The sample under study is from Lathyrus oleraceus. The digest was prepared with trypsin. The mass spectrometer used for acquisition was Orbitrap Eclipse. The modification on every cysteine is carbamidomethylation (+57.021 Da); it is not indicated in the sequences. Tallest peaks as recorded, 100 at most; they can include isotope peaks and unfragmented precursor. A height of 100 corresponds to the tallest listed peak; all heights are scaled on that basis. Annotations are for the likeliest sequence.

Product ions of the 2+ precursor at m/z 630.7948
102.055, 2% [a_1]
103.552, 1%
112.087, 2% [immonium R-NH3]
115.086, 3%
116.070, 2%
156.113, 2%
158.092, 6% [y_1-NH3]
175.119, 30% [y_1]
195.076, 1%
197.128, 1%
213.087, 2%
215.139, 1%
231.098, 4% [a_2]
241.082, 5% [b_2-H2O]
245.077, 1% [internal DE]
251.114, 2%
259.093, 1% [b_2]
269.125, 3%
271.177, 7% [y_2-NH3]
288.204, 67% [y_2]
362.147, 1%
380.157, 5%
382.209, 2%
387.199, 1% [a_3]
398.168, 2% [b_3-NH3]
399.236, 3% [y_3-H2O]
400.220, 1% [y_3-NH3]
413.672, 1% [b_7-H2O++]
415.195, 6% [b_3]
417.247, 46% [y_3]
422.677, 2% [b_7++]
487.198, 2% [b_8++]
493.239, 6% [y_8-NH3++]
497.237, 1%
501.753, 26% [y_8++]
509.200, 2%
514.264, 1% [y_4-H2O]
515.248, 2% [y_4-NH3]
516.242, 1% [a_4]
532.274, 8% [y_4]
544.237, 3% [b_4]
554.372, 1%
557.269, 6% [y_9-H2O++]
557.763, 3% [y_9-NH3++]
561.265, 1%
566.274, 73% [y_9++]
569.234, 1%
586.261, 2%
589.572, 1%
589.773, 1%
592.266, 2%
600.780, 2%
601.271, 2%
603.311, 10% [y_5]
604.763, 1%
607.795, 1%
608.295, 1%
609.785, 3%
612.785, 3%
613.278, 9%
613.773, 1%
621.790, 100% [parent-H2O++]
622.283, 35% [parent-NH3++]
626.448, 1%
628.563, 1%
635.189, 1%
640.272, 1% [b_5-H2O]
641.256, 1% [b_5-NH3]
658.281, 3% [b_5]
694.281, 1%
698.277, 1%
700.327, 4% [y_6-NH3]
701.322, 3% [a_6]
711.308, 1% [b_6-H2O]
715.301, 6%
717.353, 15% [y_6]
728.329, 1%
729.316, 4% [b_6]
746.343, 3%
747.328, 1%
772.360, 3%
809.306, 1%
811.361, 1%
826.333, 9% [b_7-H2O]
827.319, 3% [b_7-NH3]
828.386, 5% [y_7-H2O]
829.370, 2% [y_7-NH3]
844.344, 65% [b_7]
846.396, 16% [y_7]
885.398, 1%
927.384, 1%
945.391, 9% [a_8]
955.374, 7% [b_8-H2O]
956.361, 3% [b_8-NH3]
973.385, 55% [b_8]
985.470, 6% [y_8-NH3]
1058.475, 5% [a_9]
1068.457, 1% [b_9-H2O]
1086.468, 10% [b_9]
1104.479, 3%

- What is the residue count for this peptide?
  It contains 10 residues.

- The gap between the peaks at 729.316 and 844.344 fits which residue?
  The interval measures 115.028 and matches aspartate (D), residue mass 115.027.

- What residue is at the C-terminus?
  Arginine (R)

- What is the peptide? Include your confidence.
  1. EERENADELR [very high, 99%]

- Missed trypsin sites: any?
  After R3; 1 in total.

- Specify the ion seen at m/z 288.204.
  The signal at m/z 288.204 corresponds to y_2, namely the last 2 residues (LR), charge 1+.

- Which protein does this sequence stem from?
  Ubiquitin thioesterase OTU (KIW84_021537, A0A9D5B9H3, Pisum sativum), residues 152 to 161 (shared; other genes: 3).

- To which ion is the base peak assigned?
  It is parent-H2O++ at m/z 621.790: the whole peptide after loss of water.